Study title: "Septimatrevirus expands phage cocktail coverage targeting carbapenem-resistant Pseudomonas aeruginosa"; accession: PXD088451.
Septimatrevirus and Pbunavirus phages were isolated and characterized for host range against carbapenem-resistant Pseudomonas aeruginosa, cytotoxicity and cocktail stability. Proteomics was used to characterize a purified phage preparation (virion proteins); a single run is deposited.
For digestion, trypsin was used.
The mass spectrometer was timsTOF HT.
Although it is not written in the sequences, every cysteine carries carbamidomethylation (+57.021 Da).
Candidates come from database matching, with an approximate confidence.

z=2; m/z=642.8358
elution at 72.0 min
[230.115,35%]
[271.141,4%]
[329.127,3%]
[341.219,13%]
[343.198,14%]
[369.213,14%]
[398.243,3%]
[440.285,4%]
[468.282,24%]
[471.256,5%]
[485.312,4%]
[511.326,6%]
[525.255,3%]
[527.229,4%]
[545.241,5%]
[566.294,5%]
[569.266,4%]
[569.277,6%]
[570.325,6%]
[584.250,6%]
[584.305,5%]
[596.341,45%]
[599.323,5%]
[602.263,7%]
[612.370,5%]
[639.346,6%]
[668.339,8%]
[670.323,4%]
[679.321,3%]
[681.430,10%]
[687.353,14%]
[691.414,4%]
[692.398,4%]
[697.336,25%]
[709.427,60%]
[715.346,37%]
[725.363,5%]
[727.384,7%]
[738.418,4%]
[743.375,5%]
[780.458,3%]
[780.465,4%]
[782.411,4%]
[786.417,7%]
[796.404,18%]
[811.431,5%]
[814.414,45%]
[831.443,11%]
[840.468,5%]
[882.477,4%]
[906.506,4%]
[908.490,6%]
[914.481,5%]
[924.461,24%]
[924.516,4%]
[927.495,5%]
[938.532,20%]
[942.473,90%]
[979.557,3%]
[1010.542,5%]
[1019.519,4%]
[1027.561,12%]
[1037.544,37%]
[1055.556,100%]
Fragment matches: y2 +PN at 230.115; y3 +I at 343.198; y4 +Q at 471.256; y5 +V at 570.325; y9 at 938.532; b6 at 545.241; b7 +G at 602.263; b8 +L at 715.346; b9 +V at 814.414; b10 +Q at 942.473; b11 +I at 1055.556; b4-H2O at 329.127; b6-H2O at 527.229; b7-H2O at 584.250; b8-H2O at 697.336; b9-H2O at 796.404; b10-H2O at 924.461; b11-H2O at 1037.544; a8 at 687.353; a9 at 786.417; a10 at 914.481; a11 at 1027.561; internal LVQ at 341.219; internal PTGL at 369.213; internal GLVQ at 398.243; internal PTGLV at 468.282; internal PTGLVQ at 596.341
Best candidate: AGSMPTGLVQIPN
Assignment confidence: 99%
Precursor error: +2.1 ppm
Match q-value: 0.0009
Protein: Virion protein (A0A6M4B7P5)
Location: 171-183
Order not shown by the fragments: A1-M4, P5-T6, P12-N13